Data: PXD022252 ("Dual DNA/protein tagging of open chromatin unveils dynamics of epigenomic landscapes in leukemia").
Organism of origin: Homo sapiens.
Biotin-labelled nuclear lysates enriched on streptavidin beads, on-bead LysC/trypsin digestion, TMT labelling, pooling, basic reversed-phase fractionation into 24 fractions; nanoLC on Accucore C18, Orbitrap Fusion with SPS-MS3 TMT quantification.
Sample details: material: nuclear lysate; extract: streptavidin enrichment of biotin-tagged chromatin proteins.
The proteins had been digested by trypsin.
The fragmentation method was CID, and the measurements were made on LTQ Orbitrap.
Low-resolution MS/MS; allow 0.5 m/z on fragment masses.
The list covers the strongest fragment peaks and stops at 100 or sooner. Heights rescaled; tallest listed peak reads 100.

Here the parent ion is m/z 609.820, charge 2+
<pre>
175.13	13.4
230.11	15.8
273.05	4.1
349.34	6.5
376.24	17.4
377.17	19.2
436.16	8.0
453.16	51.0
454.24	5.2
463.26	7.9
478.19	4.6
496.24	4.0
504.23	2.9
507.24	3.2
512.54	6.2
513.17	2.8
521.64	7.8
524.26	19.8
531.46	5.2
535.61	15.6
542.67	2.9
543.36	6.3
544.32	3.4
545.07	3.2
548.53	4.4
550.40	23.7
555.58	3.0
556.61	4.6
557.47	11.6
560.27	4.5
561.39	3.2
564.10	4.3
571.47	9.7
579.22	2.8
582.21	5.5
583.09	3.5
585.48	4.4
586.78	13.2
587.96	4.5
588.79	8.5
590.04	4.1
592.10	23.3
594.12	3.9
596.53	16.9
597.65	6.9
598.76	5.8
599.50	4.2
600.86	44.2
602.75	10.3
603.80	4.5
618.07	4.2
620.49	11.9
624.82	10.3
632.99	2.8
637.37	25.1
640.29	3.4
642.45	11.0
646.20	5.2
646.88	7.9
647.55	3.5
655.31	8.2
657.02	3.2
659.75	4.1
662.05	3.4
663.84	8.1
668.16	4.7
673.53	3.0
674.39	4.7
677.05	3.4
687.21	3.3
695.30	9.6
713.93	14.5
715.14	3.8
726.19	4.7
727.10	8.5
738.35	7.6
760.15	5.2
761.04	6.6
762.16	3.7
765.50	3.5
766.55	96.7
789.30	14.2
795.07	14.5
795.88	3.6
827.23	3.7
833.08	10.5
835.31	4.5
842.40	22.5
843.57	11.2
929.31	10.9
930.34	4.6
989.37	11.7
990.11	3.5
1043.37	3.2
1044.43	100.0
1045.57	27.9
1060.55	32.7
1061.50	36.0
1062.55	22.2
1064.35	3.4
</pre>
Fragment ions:
1044.43: b6
766.55: b4
453.16: y3
600.86: parent-H2O^2+
1045.57: b6 13C
637.37: b3
842.40: y6
524.26: b2
377.17: b1
175.13: y1
843.57: y6 13C
695.30: y5
436.16: y3-NH3
582.21: y4
454.24: y3 13C
273.05: y2-NH3
496.24: a2
Interpretation: (+229.16)-FFLEYDR
Conf.: 98%
Alternative assignments: -
Molecular formula: C56[13C]4H84N11[15N]O15 | Monoisotopic mass: 1217.6284 Da | Explained intensity: 42% | Backbone bonds with an ion: 5 of 6 | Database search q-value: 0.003 | Protein match: Activating molecule in BECN1-regulated autophagy protein 1 (AMBRA1, Q9C0C7) | Precursor neutral mass: 1217.625 Da